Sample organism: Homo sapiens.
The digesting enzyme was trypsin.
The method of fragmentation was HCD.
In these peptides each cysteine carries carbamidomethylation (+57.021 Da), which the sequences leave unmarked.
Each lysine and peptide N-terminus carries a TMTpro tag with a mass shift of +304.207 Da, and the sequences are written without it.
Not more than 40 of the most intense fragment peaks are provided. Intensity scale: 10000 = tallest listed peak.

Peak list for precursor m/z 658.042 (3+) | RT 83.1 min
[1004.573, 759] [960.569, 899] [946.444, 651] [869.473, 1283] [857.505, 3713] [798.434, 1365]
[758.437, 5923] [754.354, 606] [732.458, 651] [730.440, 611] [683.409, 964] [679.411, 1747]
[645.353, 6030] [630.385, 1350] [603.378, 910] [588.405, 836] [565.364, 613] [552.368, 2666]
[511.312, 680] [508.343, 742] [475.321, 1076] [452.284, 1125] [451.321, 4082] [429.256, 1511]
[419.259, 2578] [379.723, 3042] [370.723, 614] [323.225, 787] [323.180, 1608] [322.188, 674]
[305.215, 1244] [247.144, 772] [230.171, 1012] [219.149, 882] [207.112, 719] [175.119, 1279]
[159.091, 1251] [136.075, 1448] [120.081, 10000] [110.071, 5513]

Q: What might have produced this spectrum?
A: NPEIVFVADMTK (almost certain)

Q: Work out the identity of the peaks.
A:
120.081	F immonium
219.149	int VF-CO
247.144	int VF
305.215	tag ion
419.259	b1
451.321	y1
552.368	y2
645.353	b3
683.409	y3
730.440	a4
758.437	b4
798.434	y4
857.505	b5
869.473	y5
1004.573	b6